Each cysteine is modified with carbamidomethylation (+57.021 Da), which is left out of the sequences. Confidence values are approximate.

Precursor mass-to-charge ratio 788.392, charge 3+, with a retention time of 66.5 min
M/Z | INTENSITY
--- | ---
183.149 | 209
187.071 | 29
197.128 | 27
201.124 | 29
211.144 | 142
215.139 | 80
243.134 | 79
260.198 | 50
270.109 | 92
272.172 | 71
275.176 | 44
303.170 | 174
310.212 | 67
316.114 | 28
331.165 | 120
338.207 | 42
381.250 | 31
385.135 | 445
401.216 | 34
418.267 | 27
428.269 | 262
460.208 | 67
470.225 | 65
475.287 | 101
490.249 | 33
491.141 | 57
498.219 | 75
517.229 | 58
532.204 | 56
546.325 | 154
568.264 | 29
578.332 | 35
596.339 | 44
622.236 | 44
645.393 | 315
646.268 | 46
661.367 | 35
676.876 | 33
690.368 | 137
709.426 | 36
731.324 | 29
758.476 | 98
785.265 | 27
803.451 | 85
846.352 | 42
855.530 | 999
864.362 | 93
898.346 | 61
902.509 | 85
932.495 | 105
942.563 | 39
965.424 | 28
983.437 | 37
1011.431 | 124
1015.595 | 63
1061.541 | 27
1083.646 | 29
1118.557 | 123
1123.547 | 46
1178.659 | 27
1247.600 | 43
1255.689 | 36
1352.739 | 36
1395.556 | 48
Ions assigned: 855.530 y(9); 385.135 internal PGDD; 645.393 y(7); 428.269 y(9)²⁺; 183.149 internal IP-CO; 546.325 y(6); 211.144 internal IP; 1011.431 b(8); 475.287 y(5); 758.476 y(8); 864.362 b(7); 270.109 internal PGD; 215.139 a(2); 243.134 b(2); 498.219 internal PGDDI; 310.212 internal PIV; 260.198 y(2); 1395.556 b(12); 846.352 b(7)-H2O; 338.207 b(3)-H2O; 983.437 a(8); 1255.689 y(13); 1352.739 y(14); 676.876 y(14)²⁺; 381.250 internal PIVA; 1083.646 y(11); 731.324 b(6)-H2O; 201.124 y(4)-NH3²⁺; 568.264 b(5)-H2O; 418.267 y(4)
Leading candidate: ELLS(fo)DYDFPGDDIPIVAGSALK, probability 0.85; alternatively other, probability 0.15
Modifications: formylation on S4; Molecular formula: C107H163N23O37; Matched intensity: 66%; Cleavages seen: 13 of 21; Organism: Synechocystis sp.; Stretches of unproven order: E1-L2, L3-D7, G10-D11, S19-A20, L21-K22

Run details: Species: Synechocystis sp. PCC 6803 substr. GT-I. Conditions of this sample: strain: PCC 6803 substrain GT-I; material: cells; medium: BG-11; setting: turbidostat photobioreactor, artificial day-night light regime, 7% CO2. Proteolysis: trypsin. Acquisition: HCD on Q Exactive HF.